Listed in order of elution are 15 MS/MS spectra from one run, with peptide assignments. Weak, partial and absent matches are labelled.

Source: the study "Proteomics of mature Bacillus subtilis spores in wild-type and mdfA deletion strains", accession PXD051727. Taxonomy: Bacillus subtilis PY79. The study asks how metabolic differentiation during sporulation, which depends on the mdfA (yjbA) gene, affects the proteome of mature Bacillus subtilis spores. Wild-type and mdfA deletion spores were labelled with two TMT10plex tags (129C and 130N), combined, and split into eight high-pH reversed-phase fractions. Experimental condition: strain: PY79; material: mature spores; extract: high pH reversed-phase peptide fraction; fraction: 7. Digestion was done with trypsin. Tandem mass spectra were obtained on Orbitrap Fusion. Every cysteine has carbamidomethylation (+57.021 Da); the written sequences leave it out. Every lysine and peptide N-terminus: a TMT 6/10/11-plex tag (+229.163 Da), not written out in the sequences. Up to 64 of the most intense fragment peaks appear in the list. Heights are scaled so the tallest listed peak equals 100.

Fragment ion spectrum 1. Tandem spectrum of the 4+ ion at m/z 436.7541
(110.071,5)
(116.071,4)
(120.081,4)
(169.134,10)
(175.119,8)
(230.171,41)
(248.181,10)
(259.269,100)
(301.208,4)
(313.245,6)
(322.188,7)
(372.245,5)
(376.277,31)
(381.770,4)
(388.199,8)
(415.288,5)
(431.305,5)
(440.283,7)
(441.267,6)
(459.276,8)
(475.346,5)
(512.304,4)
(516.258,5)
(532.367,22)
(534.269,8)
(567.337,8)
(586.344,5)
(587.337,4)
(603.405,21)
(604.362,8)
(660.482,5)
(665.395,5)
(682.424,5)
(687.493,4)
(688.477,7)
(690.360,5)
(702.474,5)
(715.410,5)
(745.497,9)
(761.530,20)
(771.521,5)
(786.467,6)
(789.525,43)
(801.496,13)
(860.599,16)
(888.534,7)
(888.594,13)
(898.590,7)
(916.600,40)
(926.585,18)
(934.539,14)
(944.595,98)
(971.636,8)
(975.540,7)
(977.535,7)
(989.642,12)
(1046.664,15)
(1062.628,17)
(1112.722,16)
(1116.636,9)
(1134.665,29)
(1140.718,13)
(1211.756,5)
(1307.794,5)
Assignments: 175.119 (y1+), 322.188 (y2+), 688.477 (b2+), 789.525 (b3+), 888.594 (b4+), 989.642 (b5+), 1046.664 (b6+), 534.269 (y4-CH4SO+), 690.360 (y6-CH4SO+), 771.521 (b3-H2O+), 971.636 (b5-H2O+), 660.482 (a2+), 761.530 (a3+), 860.599 (a4+), 120.081 (immonium F), 230.171 (whole tag)
Peptide: KTTVTGVEM[+15.9949]FR as its M+1 isotope [0.99]
Molecular formula: C71[13C]8H133N17[15N]2O22S
Explained intensity: 25%
Precursor neutral mass: 1742.987 Da (M+1 peak)
Order taken from the database: K1-T2, V7-M9

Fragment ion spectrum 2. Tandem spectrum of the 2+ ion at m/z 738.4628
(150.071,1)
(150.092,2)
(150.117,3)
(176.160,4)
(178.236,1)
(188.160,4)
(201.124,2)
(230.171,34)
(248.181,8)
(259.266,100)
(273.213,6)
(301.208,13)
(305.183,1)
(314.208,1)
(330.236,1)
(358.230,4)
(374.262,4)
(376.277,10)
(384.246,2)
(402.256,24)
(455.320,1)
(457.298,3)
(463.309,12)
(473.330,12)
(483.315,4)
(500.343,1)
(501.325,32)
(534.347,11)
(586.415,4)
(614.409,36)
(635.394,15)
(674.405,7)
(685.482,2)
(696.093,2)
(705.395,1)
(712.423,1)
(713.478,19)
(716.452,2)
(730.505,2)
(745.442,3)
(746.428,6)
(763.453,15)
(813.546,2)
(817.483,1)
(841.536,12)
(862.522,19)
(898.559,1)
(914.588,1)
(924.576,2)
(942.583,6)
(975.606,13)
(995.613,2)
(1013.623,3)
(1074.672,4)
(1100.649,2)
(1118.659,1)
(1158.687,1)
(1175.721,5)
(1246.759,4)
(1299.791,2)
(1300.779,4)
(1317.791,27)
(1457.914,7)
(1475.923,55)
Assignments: 376.277 (y1+), 463.309 (y2+), 534.347 (y3+), 635.394 (y4+), 763.453 (y5+), 862.522 (y6+), 975.606 (y7+), 1074.672 (y8+), 1175.721 (y9+), 301.208 (b1+), 402.256 (b2+), 501.325 (b3+), 614.409 (b4+), 713.478 (b5+), 841.536 (b6+), 942.583 (b7+), 1013.623 (b8+), 1100.649 (b9+), 745.442 (y5-H2O+), 746.428 (y5-NH3+), 1158.687 (y9-NH3+), 384.246 (b2-H2O+), 483.315 (b3-H2O+), 924.576 (b7-H2O+), 995.613 (b8-H2O+), 273.213 (a1+), 374.262 (a2+), 473.330 (a3+), 586.415 (a4+), 685.482 (a5+), 813.546 (a6+), 914.588 (a7+), 1475.923 (prec+), 201.124 (int. TV), 314.208 (int. TVL), 230.171 (whole tag)
Peptide: ATVLVQTASK [0.99]
Molecular formula: C60[13C]8H120N14[15N]2O19
Precursor error: -1.0 ppm
Explained intensity: 67%
Precursor neutral mass: 1474.911 Da
Order taken from the database: none

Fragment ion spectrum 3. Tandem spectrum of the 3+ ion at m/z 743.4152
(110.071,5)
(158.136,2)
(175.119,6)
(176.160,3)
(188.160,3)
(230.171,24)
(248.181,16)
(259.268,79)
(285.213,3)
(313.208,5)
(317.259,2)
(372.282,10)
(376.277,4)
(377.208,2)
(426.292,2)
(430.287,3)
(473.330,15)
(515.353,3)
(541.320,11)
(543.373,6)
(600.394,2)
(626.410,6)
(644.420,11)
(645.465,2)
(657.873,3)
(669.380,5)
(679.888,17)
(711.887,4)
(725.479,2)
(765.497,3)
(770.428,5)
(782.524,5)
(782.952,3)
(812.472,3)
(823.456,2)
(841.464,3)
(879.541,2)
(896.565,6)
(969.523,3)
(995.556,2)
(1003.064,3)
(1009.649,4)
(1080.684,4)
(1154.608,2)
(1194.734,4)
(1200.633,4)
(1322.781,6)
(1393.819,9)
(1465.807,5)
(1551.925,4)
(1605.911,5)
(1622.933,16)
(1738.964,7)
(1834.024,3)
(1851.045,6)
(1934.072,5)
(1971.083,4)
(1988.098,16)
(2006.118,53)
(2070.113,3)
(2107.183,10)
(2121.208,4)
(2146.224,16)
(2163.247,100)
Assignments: 175.119 (y1+), 645.465 (y3+), 782.524 (y4+), 896.565 (y5+), 1009.649 (y6+), 1080.684 (y7+), 1194.734 (y8+), 1322.781 (y9+), 1393.819 (y10+), 1622.933 (y13+), 1851.045 (y15+), 377.208 (b1+), 515.353 (y2-NH3+), 765.497 (y4-NH3+), 879.541 (y5-NH3+), 1605.911 (y13-NH3+), 1834.024 (y15-NH3+), 426.292 (b2-CH4SO+), 541.320 (b3-CH4SO+), 669.380 (b5-CH4SO+), 770.428 (b6-CH4SO+), 841.464 (b7-CH4SO+), 969.523 (b8-CH4SO+), 1154.608 (b10-CH4SO+), 110.071 (immonium H), 230.171 (whole tag)
Peptide: M[+15.9949]IDGATAQNALNHIKR as its M+1 isotope [0.99]
Molecular formula: C89[13C]8H165N27[15N]2O28S
Explained intensity: 25%
Precursor neutral mass: 2227.224 Da (M+1 peak)
Order taken from the database: I2-D3, G4-T6, I14-K15

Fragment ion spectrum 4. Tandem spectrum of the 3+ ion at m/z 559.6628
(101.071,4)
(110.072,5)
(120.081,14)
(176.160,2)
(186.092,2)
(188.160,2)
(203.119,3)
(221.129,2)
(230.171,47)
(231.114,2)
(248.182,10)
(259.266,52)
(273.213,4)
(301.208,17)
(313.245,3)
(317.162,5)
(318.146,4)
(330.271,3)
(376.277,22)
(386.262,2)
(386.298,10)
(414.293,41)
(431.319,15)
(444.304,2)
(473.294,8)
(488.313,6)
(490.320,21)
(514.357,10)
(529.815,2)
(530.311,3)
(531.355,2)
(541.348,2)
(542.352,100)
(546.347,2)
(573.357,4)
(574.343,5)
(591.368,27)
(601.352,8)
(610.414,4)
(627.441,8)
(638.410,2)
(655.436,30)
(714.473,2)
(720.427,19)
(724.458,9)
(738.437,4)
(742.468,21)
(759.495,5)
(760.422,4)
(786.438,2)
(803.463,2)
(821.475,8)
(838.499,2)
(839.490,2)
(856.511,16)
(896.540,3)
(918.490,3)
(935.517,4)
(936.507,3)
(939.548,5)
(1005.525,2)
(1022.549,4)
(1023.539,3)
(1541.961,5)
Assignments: no ion series assigned
Peptide: no reliable match
Precursor neutral mass: 1675.967 Da

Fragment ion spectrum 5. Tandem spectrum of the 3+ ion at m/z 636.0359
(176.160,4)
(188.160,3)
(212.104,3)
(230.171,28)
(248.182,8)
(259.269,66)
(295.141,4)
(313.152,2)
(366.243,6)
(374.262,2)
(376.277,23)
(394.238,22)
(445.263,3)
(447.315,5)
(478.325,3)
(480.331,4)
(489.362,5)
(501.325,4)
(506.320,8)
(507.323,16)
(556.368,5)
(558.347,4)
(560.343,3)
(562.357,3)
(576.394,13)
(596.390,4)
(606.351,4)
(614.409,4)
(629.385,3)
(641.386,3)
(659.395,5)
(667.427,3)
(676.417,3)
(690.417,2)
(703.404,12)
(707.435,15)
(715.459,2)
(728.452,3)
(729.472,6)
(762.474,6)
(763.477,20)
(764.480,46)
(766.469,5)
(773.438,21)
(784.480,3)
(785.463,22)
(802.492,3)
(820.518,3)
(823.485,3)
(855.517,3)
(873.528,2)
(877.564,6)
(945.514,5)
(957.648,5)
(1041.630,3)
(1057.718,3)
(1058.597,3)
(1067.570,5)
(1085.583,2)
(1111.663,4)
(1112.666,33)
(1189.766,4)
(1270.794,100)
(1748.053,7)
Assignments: 376.277 (y1+), 489.362 (y2+), 576.394 (y3+), 707.435 (y4+), 820.518 (y5+), 445.263 (b2+), 558.347 (b3+), 659.395 (b4+), 773.438 (b5+), 1085.583 (b8+), 641.386 (b4-H2O+), 1067.570 (b8-H2O+), 230.171 (whole tag)
Peptide: QSITNPNTIMSIK as its M+1 isotope [0.99]
Molecular formula: C77[13C]8H147N19[15N]2O25S
Explained intensity: 20%
Precursor neutral mass: 1905.086 Da (M+1 peak)
Order taken from the database: Q1-S2, P6-T8

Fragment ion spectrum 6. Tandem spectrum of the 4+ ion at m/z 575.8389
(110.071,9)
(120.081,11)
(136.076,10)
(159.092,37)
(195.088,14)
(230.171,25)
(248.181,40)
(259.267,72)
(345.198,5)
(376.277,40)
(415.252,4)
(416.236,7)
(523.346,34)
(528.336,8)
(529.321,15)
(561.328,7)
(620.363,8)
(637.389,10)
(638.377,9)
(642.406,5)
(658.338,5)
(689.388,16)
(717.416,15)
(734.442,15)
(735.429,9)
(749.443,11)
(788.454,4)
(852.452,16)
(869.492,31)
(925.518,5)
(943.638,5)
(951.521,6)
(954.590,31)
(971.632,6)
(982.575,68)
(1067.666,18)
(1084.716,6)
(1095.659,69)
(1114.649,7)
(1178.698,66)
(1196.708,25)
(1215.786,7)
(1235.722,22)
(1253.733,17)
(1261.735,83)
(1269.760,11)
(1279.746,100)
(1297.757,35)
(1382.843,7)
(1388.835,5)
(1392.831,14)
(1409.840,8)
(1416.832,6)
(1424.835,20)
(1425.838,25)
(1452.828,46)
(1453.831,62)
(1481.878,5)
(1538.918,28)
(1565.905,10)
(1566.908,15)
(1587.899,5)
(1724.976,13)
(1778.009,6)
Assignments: 376.277 (y1+), 523.346 (y2+), 637.389 (y3+), 734.442 (y4+), 1587.899 (y12+), 345.198 (b1+), 416.236 (b2+), 529.321 (b3+), 642.406 (b4+), 1114.649 (b9+), 1453.831 (b12+), 1566.908 (b13+), 1778.009 (b15+), 620.363 (y3-NH3+), 717.416 (y4-NH3+), 735.429 (y11-NH3++), 1425.838 (a12+), 1538.918 (a13+), 120.081 (immonium F), 230.171 (whole tag)
Peptide: N[+0.9840]AIIATGSRPIELPNFK [0.99]
Molecular formula: C99[13C]8H176N24[15N]2O29
Precursor error: -1.8 ppm
Explained intensity: 26%
Precursor neutral mass: 2299.326 Da
Order taken from the database: T6-R9, P10-E12

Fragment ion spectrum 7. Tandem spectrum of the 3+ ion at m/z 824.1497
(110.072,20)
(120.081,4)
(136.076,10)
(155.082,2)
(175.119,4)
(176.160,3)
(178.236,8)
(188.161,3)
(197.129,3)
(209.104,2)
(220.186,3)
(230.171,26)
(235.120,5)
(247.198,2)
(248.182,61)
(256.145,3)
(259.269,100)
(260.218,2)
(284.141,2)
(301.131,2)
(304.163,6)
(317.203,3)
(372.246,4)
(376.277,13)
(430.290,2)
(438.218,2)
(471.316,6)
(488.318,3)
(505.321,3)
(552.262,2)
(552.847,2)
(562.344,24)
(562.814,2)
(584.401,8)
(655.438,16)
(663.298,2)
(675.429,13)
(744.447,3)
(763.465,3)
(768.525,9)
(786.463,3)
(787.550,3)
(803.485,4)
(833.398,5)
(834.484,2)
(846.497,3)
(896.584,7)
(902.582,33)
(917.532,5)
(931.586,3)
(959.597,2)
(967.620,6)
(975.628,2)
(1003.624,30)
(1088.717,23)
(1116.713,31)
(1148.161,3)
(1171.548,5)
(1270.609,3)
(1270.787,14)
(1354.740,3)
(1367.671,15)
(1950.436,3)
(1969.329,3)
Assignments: 376.277 (y1+), 505.321 (y2+), 562.344 (y3+), 675.429 (y4+), 803.485 (y5+), 917.532 (y6+), 1354.740 (y10+), 317.203 (b1+), 430.290 (b2+), 787.550 (b3+), 902.582 (b4+), 1003.624 (b5+), 1116.713 (b6+), 1270.787 (b8+), 834.484 (b11++), 786.463 (y5-NH3+), 975.628 (a5+), 1088.717 (a6+), 438.218 (int. PGPW), 552.262 (int. PGPWN), 230.171 (whole tag)
Peptide: SIKDTLPGPWNQIGEK [0.99]
Molecular formula: C104[13C]12H187N24[15N]3O31
Precursor error: +2.9 ppm
Explained intensity: 40%
Precursor neutral mass: 2469.427 Da
Order taken from the database: P7-G8, P9-W10

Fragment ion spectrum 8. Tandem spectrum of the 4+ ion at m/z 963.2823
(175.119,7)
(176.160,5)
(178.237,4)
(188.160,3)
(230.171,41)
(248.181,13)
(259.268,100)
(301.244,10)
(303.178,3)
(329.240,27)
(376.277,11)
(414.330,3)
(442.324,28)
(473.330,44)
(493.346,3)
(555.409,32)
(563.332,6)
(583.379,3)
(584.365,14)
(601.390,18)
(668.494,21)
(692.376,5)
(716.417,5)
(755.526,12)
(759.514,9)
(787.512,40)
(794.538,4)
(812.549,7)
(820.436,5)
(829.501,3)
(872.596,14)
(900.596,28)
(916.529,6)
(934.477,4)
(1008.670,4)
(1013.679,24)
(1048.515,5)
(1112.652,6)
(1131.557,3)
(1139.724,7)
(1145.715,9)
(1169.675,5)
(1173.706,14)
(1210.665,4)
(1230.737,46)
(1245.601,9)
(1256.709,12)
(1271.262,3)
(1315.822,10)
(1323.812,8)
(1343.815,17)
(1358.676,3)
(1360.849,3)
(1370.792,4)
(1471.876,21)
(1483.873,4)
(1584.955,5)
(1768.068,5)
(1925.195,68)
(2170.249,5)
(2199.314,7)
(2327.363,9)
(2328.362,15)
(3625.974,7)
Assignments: 175.119 (y1+), 303.178 (y2+), 563.332 (y4+), 692.376 (y5+), 820.436 (y6+), 934.477 (y7+), 1048.515 (y8+), 787.512 (b3+), 900.596 (b4+), 1013.679 (b5+), 1173.706 (b6+), 1230.737 (b7+), 1343.815 (b8+), 1471.876 (b9+), 1584.955 (b10+), 2199.314 (b13+), 2328.362 (b14+), 1131.557 (y9-CH4SO+), 1245.601 (y10-CH4SO+), 759.514 (a3+), 872.596 (a4+), 1145.715 (a6+), 1315.822 (a8+), 230.171 (whole tag)
Peptide: KAELLCGIQLQKEEVLNM[+15.9949]NNQEFLQR as its M+1 isotope [0.98]
Molecular formula: C159[13C]12H285N42[15N]3O50S2
Explained intensity: 40%
Precursor neutral mass: 3849.100 Da (M+1 peak)
Order taken from the database: K1-E3, Q11-E13, V15-M18, F23-L24

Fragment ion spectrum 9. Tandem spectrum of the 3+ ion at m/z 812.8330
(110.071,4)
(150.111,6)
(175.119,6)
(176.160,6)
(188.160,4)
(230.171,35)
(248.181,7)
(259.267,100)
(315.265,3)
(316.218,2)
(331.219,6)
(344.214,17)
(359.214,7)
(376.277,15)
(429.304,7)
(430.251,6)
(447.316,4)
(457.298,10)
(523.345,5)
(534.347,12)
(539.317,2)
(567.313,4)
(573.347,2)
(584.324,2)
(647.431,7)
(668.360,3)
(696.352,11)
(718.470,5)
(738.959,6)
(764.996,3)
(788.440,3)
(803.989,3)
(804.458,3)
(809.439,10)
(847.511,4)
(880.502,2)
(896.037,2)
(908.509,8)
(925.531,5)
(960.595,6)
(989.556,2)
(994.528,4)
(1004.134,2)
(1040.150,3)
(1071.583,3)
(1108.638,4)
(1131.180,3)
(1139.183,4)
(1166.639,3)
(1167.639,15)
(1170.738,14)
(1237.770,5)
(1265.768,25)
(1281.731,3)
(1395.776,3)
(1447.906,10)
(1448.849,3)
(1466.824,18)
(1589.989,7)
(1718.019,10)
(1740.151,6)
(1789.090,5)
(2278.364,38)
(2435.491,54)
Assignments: 376.277 (y1+), 447.316 (y2+), 534.347 (y3+), 647.431 (y4+), 718.470 (y5+), 847.511 (y6+), 960.595 (y7+), 1170.738 (y9+), 1740.151 (y12+), 359.214 (b1+), 430.251 (b2+), 567.313 (b3+), 696.352 (b4+), 809.439 (b5+), 908.509 (b6+), 1265.768 (b7+), 1718.019 (b11+), 1789.090 (b12+), 429.304 (y2-H2O+), 331.219 (a1+), 539.317 (a3+), 668.360 (a4+), 1237.770 (a7+), 2435.491 (prec+), 110.071 (immonium H), 230.171 (whole tag)
Peptide: EAHELVKPILEAISAK as its M+1 isotope [0.99]
Molecular formula: C103[13C]12H194N23[15N]3O30
Explained intensity: 46%
Precursor neutral mass: 2435.477 Da (M+1 peak)
Order taken from the database: P8-I9

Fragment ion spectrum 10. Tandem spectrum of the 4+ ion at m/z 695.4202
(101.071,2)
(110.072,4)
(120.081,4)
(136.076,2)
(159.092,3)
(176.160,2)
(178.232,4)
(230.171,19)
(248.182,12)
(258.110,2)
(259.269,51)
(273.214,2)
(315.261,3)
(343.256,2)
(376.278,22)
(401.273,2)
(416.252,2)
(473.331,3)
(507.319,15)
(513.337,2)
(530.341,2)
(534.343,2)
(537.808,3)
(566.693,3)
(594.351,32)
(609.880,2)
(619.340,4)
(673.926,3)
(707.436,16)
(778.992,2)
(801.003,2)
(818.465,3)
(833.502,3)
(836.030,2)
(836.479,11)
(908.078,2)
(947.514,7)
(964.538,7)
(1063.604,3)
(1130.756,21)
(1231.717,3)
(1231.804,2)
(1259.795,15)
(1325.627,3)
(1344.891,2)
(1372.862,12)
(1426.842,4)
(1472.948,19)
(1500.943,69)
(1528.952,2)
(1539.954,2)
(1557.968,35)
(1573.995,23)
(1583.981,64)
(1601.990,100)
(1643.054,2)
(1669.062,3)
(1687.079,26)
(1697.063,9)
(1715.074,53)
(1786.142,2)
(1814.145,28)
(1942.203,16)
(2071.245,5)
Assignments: 376.278 (y1+), 507.319 (y2+), 594.351 (y3+), 707.436 (y4+), 836.479 (y5+), 964.538 (y6+), 1063.604 (y7+), 1130.756 (b4+), 1259.795 (b5+), 1500.943 (b7+), 1601.990 (b8+), 1715.074 (b9+), 1814.145 (b10+), 1942.203 (b11+), 2071.245 (b12+), 818.465 (y5-H2O+), 947.514 (y6-NH3+), 1583.981 (b8-H2O+), 1697.063 (b9-H2O+), 273.214 (a1+), 1231.804 (a5+), 1472.948 (a7+), 1573.995 (a8+), 1687.079 (a9+), 1786.142 (a10+), 258.110 (int. QE), 101.071 (immonium Q), 230.171 (whole tag)
Peptide: AKKDELQTIVQELSMK as its M+1 isotope [0.99]
Molecular formula: C112[13C]16H221N25[15N]4O35S
Explained intensity: 76%
Precursor neutral mass: 2777.652 Da (M+1 peak)
Order taken from the database: A1-D4, L6-Q7

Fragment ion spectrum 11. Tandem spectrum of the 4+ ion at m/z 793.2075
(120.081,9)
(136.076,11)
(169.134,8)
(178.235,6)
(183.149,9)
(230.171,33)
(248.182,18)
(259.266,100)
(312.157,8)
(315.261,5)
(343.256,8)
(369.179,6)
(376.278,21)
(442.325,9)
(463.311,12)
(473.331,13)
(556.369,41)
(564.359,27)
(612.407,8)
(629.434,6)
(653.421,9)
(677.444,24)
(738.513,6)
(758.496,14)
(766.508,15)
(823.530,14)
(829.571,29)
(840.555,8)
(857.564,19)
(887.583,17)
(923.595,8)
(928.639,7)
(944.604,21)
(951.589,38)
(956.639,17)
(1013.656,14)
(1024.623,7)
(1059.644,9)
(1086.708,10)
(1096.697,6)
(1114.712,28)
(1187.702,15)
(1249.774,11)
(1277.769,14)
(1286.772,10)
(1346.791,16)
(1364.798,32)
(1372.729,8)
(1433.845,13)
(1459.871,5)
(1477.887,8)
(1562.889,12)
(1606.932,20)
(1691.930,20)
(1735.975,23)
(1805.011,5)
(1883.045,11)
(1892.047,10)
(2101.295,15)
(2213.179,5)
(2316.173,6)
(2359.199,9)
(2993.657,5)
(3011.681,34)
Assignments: 376.278 (y1+), 629.434 (y3+), 1059.644 (y7+), 1187.702 (y8+), 1286.772 (y9+), 1433.845 (y10+), 1562.889 (y11+), 1691.930 (y12+), 1805.011 (y13+), 1892.047 (y14+), 2213.179 (y17+), 758.496 (b3+), 857.564 (b4+), 956.639 (b5+), 1013.656 (b6+), 1114.712 (b7+), 1277.769 (b8+), 1364.798 (b9+), 1477.887 (b10+), 1606.932 (b11+), 1735.975 (b12+), 1883.045 (b13+), 612.407 (y3-NH3+), 1096.697 (b7-H2O+), 1346.791 (b9-H2O+), 1459.871 (b10-H2O+), 829.571 (a4+), 928.639 (a5+), 1086.708 (a7+), 1249.774 (a8+), 120.081 (immonium F), 136.076 (immonium Y), 230.171 (whole tag)
Peptide: GKNVVGTYSIEEFVQSLETPRK as its M+1 isotope [0.99]
Molecular formula: C134[13C]12H237N32[15N]3O42
Explained intensity: 48%
Precursor neutral mass: 3168.801 Da (M+1 peak)
Order taken from the database: G1-N3, S16-T19, P20-R21

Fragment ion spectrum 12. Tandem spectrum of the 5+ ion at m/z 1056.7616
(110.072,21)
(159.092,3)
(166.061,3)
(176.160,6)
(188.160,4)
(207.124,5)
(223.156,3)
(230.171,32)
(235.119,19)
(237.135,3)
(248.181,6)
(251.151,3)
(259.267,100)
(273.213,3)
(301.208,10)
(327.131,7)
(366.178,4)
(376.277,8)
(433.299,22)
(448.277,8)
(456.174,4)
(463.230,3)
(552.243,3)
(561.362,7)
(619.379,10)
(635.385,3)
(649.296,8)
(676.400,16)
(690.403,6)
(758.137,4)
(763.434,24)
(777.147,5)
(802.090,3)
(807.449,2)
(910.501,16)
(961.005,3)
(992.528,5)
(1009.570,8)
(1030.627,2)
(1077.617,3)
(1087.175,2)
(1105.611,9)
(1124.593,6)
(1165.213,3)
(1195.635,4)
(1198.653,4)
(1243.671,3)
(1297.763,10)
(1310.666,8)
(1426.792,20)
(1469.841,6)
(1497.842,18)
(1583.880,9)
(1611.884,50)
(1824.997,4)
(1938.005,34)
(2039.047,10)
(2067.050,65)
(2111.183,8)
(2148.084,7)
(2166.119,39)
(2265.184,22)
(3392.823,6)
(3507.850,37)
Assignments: 376.277 (y1+), 433.299 (y2+), 619.379 (y3+), 676.400 (y4+), 763.434 (y5+), 910.501 (y6+), 1009.570 (y7+), 1124.593 (y8+), 1195.635 (y9+), 1310.666 (y10+), 301.208 (b1+), 448.277 (b2+), 561.362 (b3+), 690.403 (b4+), 1297.763 (b7+), 1426.792 (b8+), 1497.842 (b9+), 1611.884 (b10+), 1938.005 (b13+), 2067.050 (b14+), 2166.119 (b15+), 2265.184 (b16+), 3392.823 (b23+), 273.213 (a1+), 1469.841 (a9+), 1583.880 (a10+), 2039.047 (a14+), 207.124 (int. PH-CO), 223.156 (int. HI-CO), 235.119 (int. PH), 237.135 (int. VH), 251.151 (int. HI), 327.131 (int. PND), 366.178 (int. HID), 456.174 (int. PNDE), 463.230 (int. PHID), 649.296 (int. PHIDAD), 110.072 (immonium H), 159.092 (immonium W), 230.171 (whole tag)
Peptide: AFIESYKEANPNDEVVHIDLYKENIPHIDADVFSGWGK as its M+3 isotope [0.90] / AFIESYKEANPNDEVVHIDLYKEN[+0.9840]IPHIDADVFSGWGK as its M+2 isotope [0.10]
The 1 Da shift has two readings: isotope or deamidation.
Molecular formula: C231[13C]16H371N53[15N]4O70
Explained intensity: 71%
Precursor neutral mass: 5278.772 Da (M+3 peak)
Order taken from the database: S5-K7, P11-D13, H17-E23, N24-I28

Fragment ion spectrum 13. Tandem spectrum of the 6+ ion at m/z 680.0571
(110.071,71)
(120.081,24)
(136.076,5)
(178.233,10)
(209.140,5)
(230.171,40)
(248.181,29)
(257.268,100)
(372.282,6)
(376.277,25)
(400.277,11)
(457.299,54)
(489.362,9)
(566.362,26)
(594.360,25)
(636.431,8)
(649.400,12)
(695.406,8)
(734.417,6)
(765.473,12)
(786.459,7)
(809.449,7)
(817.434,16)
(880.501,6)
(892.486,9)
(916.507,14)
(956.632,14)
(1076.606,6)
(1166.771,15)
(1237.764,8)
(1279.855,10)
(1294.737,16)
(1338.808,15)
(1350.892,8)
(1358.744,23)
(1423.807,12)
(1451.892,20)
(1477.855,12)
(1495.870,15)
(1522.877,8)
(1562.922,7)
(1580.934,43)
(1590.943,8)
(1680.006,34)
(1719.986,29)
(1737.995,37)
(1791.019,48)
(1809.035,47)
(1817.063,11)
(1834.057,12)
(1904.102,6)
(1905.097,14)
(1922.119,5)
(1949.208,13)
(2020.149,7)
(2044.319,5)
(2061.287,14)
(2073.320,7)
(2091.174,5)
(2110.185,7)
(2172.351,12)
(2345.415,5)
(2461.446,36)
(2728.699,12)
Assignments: 376.277 (y1+), 489.362 (y2+), 636.431 (y3+), 765.473 (y4+), 880.501 (y5+), 1237.764 (y6+), 1338.808 (y7+), 1451.892 (y8+), 1580.934 (y9+), 1680.006 (y10+), 1817.063 (y11+), 1076.606 (y14++), 400.277 (b2+), 457.299 (b3+), 594.360 (b4+), 695.406 (b5+), 809.449 (b7+), 1495.870 (b11+), 1737.995 (b13+), 1809.035 (b14+), 1922.119 (b15+), 2110.185 (b17+), 1562.922 (y9-H2O+), 734.417 (b6-H2O+), 892.486 (b8-H2O+), 1477.855 (b11-H2O+), 1590.943 (b12-H2O+), 1719.986 (b13-H2O+), 1791.019 (b14-H2O+), 1904.102 (b15-H2O+), 1905.097 (b15-NH3+), 372.282 (a2+), 566.362 (a4+), 110.071 (immonium H), 120.081 (immonium F), 230.171 (whole tag)
Peptide: GLGHTGGTIDKLEAIMGFHVELTKDEFIK as its M+2 isotope [0.99]
Molecular formula: C174[13C]16H306N40[15N]4O51S
Explained intensity: 62%
Precursor neutral mass: 4074.299 Da (M+2 peak)
Order taken from the database: G1-L2, T8-K11, L12-E13, M16-G17

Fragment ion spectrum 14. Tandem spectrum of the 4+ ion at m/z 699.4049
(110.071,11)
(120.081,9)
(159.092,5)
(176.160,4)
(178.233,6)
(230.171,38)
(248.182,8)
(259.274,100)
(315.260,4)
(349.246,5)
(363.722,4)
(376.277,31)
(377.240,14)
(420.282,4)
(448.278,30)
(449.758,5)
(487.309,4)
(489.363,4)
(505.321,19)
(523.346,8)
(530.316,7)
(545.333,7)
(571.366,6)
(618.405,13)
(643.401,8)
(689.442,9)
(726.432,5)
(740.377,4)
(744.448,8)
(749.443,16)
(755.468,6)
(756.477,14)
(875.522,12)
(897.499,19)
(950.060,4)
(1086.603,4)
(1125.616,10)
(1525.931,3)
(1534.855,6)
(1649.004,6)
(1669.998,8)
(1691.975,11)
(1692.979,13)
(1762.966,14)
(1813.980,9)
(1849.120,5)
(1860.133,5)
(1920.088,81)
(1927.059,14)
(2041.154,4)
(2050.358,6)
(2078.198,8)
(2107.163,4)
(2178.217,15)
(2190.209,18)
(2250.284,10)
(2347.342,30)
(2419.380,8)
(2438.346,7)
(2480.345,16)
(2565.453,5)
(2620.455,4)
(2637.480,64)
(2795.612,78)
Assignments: 376.277 (y1+), 505.321 (y2+), 618.405 (y3+), 689.442 (y4+), 875.522 (y5+), 1125.616 (y7+), 1813.980 (y11+), 1927.059 (y12+), 2250.284 (y15+), 2347.342 (y16+), 377.240 (b1+), 448.278 (b2+), 545.333 (b3+), 755.468 (b5+), 1669.998 (b11+), 1920.088 (b13+), 487.309 (y2-H2O+), 349.246 (a1+), 420.282 (a2+), 120.081 (immonium F), 159.092 (immonium W), 230.171 (whole tag)
Peptide: FAPPLIISKEDLDWAIEK with a sodium ion in place of a proton (+21.982 Da); the site is not settled [0.90]
Precursor neutral mass: 2793.590 Da

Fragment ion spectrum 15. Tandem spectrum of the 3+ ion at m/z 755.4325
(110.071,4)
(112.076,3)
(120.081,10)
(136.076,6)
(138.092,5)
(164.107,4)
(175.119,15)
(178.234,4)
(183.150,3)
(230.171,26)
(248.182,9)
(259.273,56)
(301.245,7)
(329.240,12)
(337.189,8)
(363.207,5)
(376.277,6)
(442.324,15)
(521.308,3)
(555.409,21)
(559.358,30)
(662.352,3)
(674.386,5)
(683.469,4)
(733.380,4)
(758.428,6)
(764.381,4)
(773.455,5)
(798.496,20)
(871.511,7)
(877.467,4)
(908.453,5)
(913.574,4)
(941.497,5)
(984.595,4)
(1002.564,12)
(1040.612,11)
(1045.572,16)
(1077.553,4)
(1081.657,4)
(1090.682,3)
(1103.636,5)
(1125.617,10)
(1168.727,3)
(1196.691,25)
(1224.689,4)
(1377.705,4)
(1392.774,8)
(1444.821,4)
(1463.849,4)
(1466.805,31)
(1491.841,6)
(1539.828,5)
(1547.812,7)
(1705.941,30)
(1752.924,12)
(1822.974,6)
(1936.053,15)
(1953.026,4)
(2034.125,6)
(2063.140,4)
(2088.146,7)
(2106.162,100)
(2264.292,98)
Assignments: 175.119 (y1+), 559.358 (y5+), 674.386 (y6+), 773.455 (y7+), 1040.612 (y10+), 1444.821 (y14+), 1822.974 (y17+), 1936.053 (y18+), 329.240 (b1+), 442.324 (b2+), 555.409 (b3+), 683.469 (b4+), 1125.617 (b8+), 1224.689 (b9+), 1392.774 (b11+), 1491.841 (b12+), 1705.941 (b14+), 301.245 (a1+), 1196.691 (a9+), 1463.849 (a12+), 2264.292 (prec+), 120.081 (immonium F), 230.171 (whole tag)
Peptide: VILQDFTGVPAVVDLASLR + a sodium ion in place of a proton (+21.982 Da) (site open) [0.90]
Precursor neutral mass: 2263.276 Da